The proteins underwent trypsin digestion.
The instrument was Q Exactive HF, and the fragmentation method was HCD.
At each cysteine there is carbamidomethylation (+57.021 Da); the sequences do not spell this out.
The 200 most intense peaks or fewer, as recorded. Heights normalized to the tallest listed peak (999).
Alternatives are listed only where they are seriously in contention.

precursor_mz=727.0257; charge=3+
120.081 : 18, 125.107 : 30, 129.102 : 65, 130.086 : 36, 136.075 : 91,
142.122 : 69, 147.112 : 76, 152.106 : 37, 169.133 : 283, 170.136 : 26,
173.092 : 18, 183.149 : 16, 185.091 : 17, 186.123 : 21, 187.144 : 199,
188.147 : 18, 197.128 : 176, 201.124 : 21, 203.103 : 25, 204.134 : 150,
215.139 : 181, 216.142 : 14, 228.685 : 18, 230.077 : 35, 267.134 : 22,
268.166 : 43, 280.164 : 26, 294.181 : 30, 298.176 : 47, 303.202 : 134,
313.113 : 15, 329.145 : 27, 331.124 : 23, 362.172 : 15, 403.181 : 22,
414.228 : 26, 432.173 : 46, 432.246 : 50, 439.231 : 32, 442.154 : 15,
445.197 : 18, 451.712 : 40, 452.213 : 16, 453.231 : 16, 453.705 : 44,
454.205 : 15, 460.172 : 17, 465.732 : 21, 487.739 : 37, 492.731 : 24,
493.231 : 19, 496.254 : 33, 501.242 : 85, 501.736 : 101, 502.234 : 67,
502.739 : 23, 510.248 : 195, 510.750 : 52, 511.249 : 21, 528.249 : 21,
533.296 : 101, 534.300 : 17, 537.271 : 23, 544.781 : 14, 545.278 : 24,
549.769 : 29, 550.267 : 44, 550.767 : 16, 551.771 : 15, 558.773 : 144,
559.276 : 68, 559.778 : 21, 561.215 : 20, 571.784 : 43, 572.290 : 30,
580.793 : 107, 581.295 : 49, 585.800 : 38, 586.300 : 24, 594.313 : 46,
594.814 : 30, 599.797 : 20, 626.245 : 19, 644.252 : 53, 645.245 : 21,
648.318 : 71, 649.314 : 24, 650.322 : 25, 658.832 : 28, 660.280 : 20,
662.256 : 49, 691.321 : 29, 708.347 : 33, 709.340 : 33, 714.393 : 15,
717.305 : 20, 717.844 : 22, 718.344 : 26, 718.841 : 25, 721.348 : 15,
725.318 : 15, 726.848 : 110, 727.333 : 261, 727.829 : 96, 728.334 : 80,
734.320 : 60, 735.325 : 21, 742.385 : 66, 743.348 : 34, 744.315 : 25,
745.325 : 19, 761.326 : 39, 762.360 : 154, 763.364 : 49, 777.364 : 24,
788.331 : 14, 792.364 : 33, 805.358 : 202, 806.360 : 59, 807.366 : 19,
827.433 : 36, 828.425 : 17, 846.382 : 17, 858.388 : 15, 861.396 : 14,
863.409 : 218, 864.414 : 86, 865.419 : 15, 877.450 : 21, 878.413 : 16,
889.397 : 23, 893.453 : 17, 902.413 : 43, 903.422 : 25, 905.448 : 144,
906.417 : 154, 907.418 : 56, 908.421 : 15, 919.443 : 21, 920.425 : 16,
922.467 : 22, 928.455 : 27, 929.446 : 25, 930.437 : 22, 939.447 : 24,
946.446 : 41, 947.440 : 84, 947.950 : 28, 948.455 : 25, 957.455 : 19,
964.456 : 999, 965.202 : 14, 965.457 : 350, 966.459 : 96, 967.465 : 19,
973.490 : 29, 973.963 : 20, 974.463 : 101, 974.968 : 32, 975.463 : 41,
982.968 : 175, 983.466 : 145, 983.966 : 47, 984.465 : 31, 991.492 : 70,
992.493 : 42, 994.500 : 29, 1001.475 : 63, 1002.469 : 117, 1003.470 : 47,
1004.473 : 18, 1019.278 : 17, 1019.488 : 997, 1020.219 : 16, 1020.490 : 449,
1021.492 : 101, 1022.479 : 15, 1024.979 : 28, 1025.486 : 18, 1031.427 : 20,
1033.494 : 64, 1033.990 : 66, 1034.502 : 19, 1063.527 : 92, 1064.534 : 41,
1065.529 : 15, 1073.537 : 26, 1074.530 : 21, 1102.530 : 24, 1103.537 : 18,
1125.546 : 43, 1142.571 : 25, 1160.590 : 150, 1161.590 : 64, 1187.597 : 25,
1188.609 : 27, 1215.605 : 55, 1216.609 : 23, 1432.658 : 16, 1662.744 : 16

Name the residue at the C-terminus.
Residue: lysine (K).

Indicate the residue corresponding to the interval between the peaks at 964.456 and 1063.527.
The difference is 99.071, which corresponds to valine (V), residue mass 99.068.

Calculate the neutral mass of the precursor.
2178.055 Da, which is the difference m/z − 1.00728 multiplied by 3.

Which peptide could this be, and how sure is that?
{"LTAGGRGEYNPVTTNDTEVGK": "very high"}

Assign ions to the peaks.
147.112 -> y1+ +K; 204.134 -> y2+ +G; 303.202 -> y3+ +V; 152.106 -> y3++; 432.246 -> y4+ +E; 533.296 -> y5+ +T; 648.318 -> y6+ +D; 762.360 -> y7+ +N; 863.409 -> y8+ +T; 964.456 -> y9+ +T; 1063.527 -> y10+ +V; 1160.590 -> y11+ +P; 580.793 -> y11++; 947.440 -> y18++; 982.968 -> y19++ +A; 1033.494 -> y20++ +T; 215.139 -> b2+ +LT; 742.385 -> b8+; 905.448 -> b9+ +Y; 453.231 -> b9++; 1019.488 -> b10+ +N; 510.248 -> b10++; 558.773 -> b11++ +P; 1215.605 -> b12+ +V; 658.832 -> b13++ +T; 129.102 -> y1-H2O+; 130.086 -> y1-NH3+; 186.123 -> y2-H2O+; 846.382 -> y8-NH3+; 946.446 -> y9-H2O+; 1142.571 -> y11-H2O+; 571.784 -> y11-H2O++; 973.963 -> y19-H2O++; 974.463 -> y19-NH3++; 1024.979 -> y20-NH3++; 197.128 -> b2-H2O+; 268.166 -> b3-H2O+; 1001.475 -> b10-H2O+; 1002.469 -> b10-NH3+; 501.242 -> b10-H2O++; 501.736 -> b10-NH3++; 549.769 -> b11-H2O++; 550.267 -> b11-NH3++; 599.797 -> b12-NH3++; 650.322 -> b13-NH3++; 187.144 -> a2+; 714.393 -> a8+; 877.450 -> a9+; 991.492 -> a10+; 721.348 -> prec-NH3+++; 173.092 -> int TA; 185.091 -> int TT-H2O; 201.124 -> int VT; 203.103 -> int TT; 230.077 -> int ND; 280.164 -> int PVT-H2O; 298.176 -> int PVT; 313.113 -> int TND-H2O; 331.124 -> int TND; 432.173 -> int TTND; 136.075 -> imm Y; 188.147 -> a2+ iso1; 216.142 -> b2+ iso1; 502.234 -> b10-NH3++ iso1; 502.739 -> b10-NH3++ iso2; 510.750 -> b10++ iso1; 511.249 -> b10++ iso2; 534.300 -> y5+ iso1; 550.767 -> b11-NH3++ iso1; 559.276 -> b11++ iso1; 559.778 -> b11++ iso2; 572.290 -> y11-H2O++ iso1; 581.295 -> y11++ iso1; 763.364 -> y7+ iso1; 864.414 -> y8+ iso1; 865.419 -> y8+ iso2; 947.950 -> y18++ iso1; 948.455 -> y18++ iso2; 965.457 -> y9+ iso1; 966.459 -> y9+ iso2; 967.465 -> y9+ iso3; 974.968 -> y19-NH3++ iso1; 975.463 -> y19-NH3++ iso2; 983.466 -> y19++ iso1; 983.966 -> y19++ iso2; 984.465 -> y19++ iso3; 992.493 -> a10+ iso1; 1003.470 -> b10-NH3+ iso1; 1004.473 -> b10-NH3+ iso2; 1020.490 -> b10+ iso1; 1021.492 -> b10+ iso2; 1025.486 -> y20-NH3++ iso1; 1033.990 -> y20++ iso1; 1064.534 -> y10+ iso1; 1065.529 -> y10+ iso2; 1161.590 -> y11+ iso1; 1216.609 -> b12+ iso1

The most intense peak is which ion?
m/z 964.456 is identified as y9+, representing the last 9 residues (TTNDTEVGK), charge 1+.